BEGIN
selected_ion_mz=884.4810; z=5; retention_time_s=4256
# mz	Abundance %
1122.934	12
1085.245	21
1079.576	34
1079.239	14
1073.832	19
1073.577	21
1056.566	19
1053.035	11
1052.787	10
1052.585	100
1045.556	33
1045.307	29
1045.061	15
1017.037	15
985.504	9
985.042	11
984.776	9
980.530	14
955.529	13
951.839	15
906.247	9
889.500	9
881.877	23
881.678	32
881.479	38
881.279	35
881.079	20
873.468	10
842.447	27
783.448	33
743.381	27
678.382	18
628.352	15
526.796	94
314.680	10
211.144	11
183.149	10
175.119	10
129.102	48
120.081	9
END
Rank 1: KLLEGEESRISLPLPNFSSLNLRETNLDSLPLVDTHSKR [probable, 90%]
Mods: none
Molecular formula: C193H321N55O63
Precursor mass error: +1.8 ppm
Matched intensity: 60%
Backbone bonds with an ion: 9 of 38
From protein: Vimentin (VIM, P08670)
Protein positions: 402-440
Precursor neutral mass: 4417.369 Da
Fragment assignments:
y_1	175.12
y_5	628.35
y_5++	314.68
y_6	743.38
y_7	842.45
y_8	955.53
y_9	1052.59
y_9++	526.80
y_25+++	951.84
b_12++	678.38
b_14++	783.45
b_29+++	1085.25
b_30+++	1122.93
prec-NH3^5	881.08
int(LP-CO)	183.15
int(LP)	211.14
imm F	120.08
prec-NH3^5 13C	881.28
prec-NH3^5 13C2	881.48
prec-NH3^5 13C3	881.68

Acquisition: The sample analysed here came from Homo sapiens. Conditions of this sample: run type: fraction series; material: ureter tissue; clinical group: healthy; extract: whole tissue protein extract, OFFGel isoelectric focusing prefractionation, tryptic digest; method: Q Exactive, 120 min reversed-phase gradient, DDA; fraction: OFFGel fraction 2. Digestion enzyme: trypsin. Ions fragmented via HCD.